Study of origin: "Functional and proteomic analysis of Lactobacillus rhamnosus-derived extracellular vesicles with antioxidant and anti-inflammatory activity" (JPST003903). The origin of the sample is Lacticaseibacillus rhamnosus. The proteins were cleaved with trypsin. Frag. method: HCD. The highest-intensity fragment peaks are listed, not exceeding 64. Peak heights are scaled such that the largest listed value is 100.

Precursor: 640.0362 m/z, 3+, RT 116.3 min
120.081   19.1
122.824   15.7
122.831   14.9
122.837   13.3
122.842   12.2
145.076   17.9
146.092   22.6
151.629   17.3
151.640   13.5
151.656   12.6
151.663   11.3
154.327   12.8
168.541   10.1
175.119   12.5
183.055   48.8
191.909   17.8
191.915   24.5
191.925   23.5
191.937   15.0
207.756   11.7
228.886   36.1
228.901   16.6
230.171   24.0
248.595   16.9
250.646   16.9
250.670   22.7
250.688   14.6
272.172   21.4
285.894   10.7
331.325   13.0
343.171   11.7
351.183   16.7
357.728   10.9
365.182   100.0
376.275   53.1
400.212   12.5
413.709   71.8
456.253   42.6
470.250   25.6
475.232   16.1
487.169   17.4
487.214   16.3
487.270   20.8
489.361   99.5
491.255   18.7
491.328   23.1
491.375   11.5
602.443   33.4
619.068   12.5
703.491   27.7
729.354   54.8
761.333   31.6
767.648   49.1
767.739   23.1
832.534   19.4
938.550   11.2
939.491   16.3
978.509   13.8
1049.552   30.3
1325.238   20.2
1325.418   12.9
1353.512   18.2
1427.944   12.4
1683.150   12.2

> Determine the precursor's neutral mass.
Multiplying (m/z − 1.00728) by 3 gives a neutral mass of 1917.087 Da.

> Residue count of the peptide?
A total of 12 residues.

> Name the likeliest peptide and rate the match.
[+229.1629]-HTM[+15.9949]NPLFETIIK[+229.1629], probability 99%

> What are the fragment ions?
  120.081 F immonium
  230.171 whole tag
  365.182 b_4^2
  376.275 y_1
  413.709 b_5^2
  470.250 b_6^2
  489.361 y_2
  602.443 y_3
  703.491 y_4
  729.354 b_4
  832.534 y_5
  939.491 b_6

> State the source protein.
Large ribosomal subunit assembly factor BipA (typA, A0A2A5L9G5), residues 185 to 196.

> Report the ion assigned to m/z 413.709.
m/z 413.709 is identified as b_5^2, representing the first 5 residues (HTMNP), charge 2+.